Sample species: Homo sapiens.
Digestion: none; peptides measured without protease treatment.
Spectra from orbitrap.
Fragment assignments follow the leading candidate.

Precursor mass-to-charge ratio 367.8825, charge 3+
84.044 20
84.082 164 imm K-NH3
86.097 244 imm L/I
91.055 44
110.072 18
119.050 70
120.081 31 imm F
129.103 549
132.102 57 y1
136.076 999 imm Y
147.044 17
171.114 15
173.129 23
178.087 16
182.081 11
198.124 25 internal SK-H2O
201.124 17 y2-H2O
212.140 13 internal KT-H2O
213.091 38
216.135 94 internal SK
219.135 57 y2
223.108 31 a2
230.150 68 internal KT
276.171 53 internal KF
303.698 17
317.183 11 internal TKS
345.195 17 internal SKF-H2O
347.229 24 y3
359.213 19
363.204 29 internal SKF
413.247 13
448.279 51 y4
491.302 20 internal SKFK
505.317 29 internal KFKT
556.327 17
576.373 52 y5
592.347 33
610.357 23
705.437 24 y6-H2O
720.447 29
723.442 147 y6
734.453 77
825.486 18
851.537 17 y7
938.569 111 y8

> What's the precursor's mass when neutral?
1100.626 Da; that is (m/z − 1.00728) times 3.

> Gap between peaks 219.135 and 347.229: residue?
Between the peaks lies a gap of 128.094, matching lysine (K), for which the residue mass is 128.095.

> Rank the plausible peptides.
1. YSKFKTKSL | 0.99